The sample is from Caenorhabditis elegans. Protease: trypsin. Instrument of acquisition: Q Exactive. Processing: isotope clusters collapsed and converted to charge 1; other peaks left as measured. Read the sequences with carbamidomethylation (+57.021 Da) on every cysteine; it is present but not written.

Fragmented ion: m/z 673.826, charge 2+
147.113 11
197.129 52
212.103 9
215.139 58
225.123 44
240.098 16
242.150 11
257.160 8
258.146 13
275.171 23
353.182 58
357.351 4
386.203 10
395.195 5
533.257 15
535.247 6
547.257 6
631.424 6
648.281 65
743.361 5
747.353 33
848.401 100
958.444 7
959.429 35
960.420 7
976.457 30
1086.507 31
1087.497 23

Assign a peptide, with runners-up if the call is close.
1. ELQQTVDEEQK (confidence 99%)

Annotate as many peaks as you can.
  848.40 y7
  648.28 y5
  215.14 a2
  353.18 b3-H2O
  225.12 b2-H2O
  959.43 y8-NH3
  747.35 y6
  1086.51 y9-H2O
  976.46 y8
  1087.50 y9-NH3
  275.17 y2
  533.26 y4
  258.15 y2-NH3
  147.11 y1
  242.15 int. LQ
  386.20 y3-H2O
  257.16 y2-H2O
  958.44 y8-H2O

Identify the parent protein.
Myosin-2 (myo-2, P12845), residues 1668 to 1678.